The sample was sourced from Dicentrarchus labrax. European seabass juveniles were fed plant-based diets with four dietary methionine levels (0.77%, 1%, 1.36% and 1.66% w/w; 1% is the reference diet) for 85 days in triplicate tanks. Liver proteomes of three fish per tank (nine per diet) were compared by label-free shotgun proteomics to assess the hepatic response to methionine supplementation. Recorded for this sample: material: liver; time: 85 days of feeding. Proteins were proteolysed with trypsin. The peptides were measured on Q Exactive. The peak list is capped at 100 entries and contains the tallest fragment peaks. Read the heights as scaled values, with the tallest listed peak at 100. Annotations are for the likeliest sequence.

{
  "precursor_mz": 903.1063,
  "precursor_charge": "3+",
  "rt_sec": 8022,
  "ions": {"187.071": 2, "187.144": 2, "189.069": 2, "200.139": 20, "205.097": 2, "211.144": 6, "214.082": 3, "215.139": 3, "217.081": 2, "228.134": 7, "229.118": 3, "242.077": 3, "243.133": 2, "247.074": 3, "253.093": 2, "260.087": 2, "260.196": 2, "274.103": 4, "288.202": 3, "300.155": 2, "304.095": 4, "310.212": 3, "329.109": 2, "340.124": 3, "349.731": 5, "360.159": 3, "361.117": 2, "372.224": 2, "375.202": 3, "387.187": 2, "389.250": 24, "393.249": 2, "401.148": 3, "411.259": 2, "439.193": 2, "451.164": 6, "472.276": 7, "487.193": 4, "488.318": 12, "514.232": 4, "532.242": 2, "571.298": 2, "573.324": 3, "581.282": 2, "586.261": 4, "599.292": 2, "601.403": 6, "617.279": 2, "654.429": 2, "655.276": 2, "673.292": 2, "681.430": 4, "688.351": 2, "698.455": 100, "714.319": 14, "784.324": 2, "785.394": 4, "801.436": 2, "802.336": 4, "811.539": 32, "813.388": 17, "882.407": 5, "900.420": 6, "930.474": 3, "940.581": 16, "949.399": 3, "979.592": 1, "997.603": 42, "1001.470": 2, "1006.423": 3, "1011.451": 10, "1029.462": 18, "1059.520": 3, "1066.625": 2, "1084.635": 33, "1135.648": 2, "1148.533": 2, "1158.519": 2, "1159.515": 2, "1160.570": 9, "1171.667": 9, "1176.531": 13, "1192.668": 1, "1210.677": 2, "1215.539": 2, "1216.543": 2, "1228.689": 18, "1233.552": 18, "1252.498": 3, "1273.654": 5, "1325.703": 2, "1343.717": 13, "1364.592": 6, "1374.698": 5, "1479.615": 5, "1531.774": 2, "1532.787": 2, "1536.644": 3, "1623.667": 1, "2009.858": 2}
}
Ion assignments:
y2 288.202
y3 389.250
y4 488.318
y5 601.403
y6 698.455
y6^2 349.731
y7 811.539
y8 940.581
y9 997.603
y10 1084.635
y11 1171.667
y12 1228.689
y13 1343.717
y15 1531.774
b2 228.134
b3 375.202
b5 599.292
b6 714.319
b7 813.388
b8 900.420
b9 1029.462
b10 1176.531
b11 1233.552
b11^2 617.279
b12 1364.592
b13 1479.615
b14 1536.644
b15 1623.667
b19 2009.858
y3-17 372.224
y6-17 681.430
y9-18 979.592
y10-18 1066.625
y12-18 1210.677
y13-18 1325.703
b5-18 581.282
b8-18 882.407
b9-18 1011.451
b10-18 1158.519
b11-18 1215.539
a2 200.139
a5 571.298
a7 785.394
a9 1001.470
a10 1148.533
int GE 187.071
int TI-28 187.144
int GM 189.069
int FG 205.097
int LP 211.144
int TI 215.139
int SE 217.081
int DGS-18 242.077
int EL 243.133
int MD 247.074
int HD 253.093
int DGS 260.087
int SGE 274.103
int GEL 300.155
int GMD 304.095
int PLV 310.212
int SHD 340.124
int GMDG 361.117
int SGEL 387.187
int PLVT 411.259
int SHDV 439.193
int FGMD 451.164
int FSHD 487.193
b10-18 M+1 1159.515
b11-18 M+1 1216.543
y15 M+1 1532.787
Hits:
1) NIFSHDVSEFGMDGSSGELPLVTIR (firm)
Precursor mass error: +0.4 ppm
Share of listed intensity explained: 86%
Bond coverage: 21 of 24
Measured neutral mass: 2706.297 Da